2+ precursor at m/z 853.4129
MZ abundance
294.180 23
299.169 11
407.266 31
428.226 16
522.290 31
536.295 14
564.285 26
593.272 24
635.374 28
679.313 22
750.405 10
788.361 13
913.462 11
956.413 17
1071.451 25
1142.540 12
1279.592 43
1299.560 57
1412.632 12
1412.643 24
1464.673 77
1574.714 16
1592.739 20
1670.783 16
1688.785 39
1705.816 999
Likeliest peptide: LQGQHDNYDIDLFK - secure, 99%
Monoisotopic mass: 1704.8107 Da
Precursor error: +0.3 ppm
Share of listed intensity explained: 93%
Backbone bonds with an ion: 12 of 13
Source protein: Alanine--tRNA ligase (alaS, Q9A5C1)
Protein positions: 238-251
Peptide ends: one end was not made by the enzyme
Stretches of unproven order: F13-K14
Interpreted peaks: 294.180 -> y2, 299.169 -> b3, 407.266 -> y3, 522.290 -> y4, 536.295 -> a5, 564.285 -> b5, 635.374 -> y5, 679.313 -> b6, 750.405 -> y6, 788.361 -> y13-NH3++, 913.462 -> y7, 956.413 -> b8, 1071.451 -> b9, 1142.540 -> y9, 1279.592 -> y10, 1299.560 -> b11, 1412.643 -> b12, 1464.673 -> y12, 1574.714 -> y13-H2O, 1592.739 -> y13, 1705.816 -> parent

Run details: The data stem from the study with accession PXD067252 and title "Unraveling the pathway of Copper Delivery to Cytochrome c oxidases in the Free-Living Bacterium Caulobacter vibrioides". Material from Caulobacter vibrioides NA1000 was analysed. Recorded for this sample: strain: NA1000; material: whole cells. Digestion of the proteins employed trypsin. The data come from timsTOF Pro.